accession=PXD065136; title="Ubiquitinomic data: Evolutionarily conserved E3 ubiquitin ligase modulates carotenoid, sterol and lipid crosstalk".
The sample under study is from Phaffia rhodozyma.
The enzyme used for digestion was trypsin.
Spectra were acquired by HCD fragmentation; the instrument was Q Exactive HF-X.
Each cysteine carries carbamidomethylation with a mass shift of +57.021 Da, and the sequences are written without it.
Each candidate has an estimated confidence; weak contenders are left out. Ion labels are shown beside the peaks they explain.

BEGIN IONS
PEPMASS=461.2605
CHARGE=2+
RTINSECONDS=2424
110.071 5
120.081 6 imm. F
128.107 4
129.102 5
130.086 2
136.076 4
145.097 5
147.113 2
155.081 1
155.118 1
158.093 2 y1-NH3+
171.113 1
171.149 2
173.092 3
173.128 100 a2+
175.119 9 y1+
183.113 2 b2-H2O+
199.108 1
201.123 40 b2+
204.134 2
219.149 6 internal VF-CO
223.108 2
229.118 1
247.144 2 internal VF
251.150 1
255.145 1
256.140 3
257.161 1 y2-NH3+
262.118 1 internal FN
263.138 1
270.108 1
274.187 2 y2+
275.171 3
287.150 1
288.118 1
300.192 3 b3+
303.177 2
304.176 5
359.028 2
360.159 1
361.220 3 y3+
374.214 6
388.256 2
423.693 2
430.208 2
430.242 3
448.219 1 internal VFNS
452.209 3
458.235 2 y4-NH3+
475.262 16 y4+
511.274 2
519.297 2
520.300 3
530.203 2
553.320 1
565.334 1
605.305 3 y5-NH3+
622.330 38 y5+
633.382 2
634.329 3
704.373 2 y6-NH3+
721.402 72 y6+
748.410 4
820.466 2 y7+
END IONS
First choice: TVVFNSVR (99%)
Mods: none | Share of listed intensity explained: 75% | Bonds covered: 7 of 7 | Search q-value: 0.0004 | Organism: Phaffia rhodozyma | Neutral mass: 920.506 Da | Residues whose order the peaks leave open: none